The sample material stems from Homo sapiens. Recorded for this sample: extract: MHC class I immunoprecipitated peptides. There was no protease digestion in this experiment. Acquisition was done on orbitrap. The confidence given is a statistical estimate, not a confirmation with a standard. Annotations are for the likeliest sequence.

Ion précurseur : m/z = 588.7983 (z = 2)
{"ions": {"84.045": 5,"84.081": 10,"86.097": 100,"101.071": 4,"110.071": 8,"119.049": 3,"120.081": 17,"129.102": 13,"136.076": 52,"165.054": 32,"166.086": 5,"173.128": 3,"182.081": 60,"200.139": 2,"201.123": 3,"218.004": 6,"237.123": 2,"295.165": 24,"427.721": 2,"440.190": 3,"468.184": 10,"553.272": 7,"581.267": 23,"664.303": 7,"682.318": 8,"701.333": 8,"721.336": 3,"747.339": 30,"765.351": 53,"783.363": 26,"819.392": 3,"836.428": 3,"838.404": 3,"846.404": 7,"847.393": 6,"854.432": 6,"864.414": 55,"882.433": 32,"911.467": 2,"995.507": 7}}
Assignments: 182.081 [y1], 295.165 [y2], 468.184 [b4], 581.267 [b5], 682.318 [b6], 783.363 [b7], 882.433 [b8], 995.507 [b9], 664.303 [b6-H2O], 765.351 [b7-H2O], 864.414 [b8-H2O], 440.190 [a4], 553.272 [a5], 854.432 [a8], 173.128 [internal TV-CO], 201.123 [internal TV], 86.097 [imm L/I], 110.071 [imm H], 136.076 [imm Y]
Call: NTDHLTTVLY, probability 0.99
Mods: none
Share of listed intensity explained: 74%
Order not fixed by the main ion series: N1-H4